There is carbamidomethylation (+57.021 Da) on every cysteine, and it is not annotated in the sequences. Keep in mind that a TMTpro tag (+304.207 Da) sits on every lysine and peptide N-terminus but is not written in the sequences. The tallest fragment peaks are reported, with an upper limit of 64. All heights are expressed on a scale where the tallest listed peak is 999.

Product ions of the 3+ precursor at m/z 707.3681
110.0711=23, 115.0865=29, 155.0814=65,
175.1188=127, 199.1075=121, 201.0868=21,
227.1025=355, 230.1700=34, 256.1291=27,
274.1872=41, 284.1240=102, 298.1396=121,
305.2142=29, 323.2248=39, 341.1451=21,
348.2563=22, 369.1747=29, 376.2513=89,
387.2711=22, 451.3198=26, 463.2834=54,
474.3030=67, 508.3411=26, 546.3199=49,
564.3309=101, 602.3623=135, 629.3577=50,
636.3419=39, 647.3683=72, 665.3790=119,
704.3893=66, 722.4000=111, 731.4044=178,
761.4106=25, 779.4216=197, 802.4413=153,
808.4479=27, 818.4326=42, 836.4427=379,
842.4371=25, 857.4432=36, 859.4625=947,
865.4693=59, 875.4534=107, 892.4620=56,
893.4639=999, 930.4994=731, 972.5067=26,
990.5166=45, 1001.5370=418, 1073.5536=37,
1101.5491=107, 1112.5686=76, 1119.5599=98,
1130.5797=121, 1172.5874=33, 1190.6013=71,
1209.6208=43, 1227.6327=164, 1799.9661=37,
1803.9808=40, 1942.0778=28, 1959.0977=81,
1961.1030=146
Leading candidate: ASTTGGGGPEAAGAEQSLVR
Assignment confidence: 0.99
Modifications: only the fixed ones; Molecular formula: C81[13C]7H147N25[15N]2O33; Theoretical neutral mass: 2119.0830 Da; Precursor error: -0.3 ppm; Share of listed intensity explained: 90%; Stretches of unproven order: none
Peak labels: 175.12 -> y1 | 274.19 -> y2 | 387.27 -> y3 | 474.30 -> y4 | 602.36 -> y5 | 731.40 -> y6 | 802.44 -> y7 | 859.46 -> y8 | 930.50 -> y9 | 1001.54 -> y10 | 1130.58 -> y11 | 1227.63 -> y12 | 376.25 -> b1 | 463.28 -> b2 | 564.33 -> b3 | 665.38 -> b4 | 722.40 -> b5 | 779.42 -> b6 | 836.44 -> b7 | 893.46 -> b8 | 990.52 -> b9 | 1119.56 -> b10 | 1190.60 -> b11 | 842.44 -> y8-NH3 | 1112.57 -> y11-H2O | 1209.62 -> y12-H2O | 546.32 -> b3-H2O | 647.37 -> b4-H2O | 704.39 -> b5-H2O | 761.41 -> b6-H2O | 818.43 -> b7-H2O | 875.45 -> b8-H2O | 972.51 -> b9-H2O | 1101.55 -> b10-H2O | 1172.59 -> b11-H2O | 348.26 -> a1 | 808.45 -> a7 | 865.47 -> a8 | 155.08 -> internal GP | 199.11 -> internal PE-CO | 201.09 -> internal EA | 227.10 -> internal PE | 284.12 -> internal GPE | 298.14 -> internal PEA | 341.15 -> internal GGPE | 369.17 -> internal PEAA | 305.21 -> tag ion

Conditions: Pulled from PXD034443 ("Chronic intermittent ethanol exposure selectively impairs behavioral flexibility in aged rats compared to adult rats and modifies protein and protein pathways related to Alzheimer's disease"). Sample source (organism): Rattus norvegicus. The peptides come from proteins digested with trypsin. What were the spectra measured on? Q Exactive HF.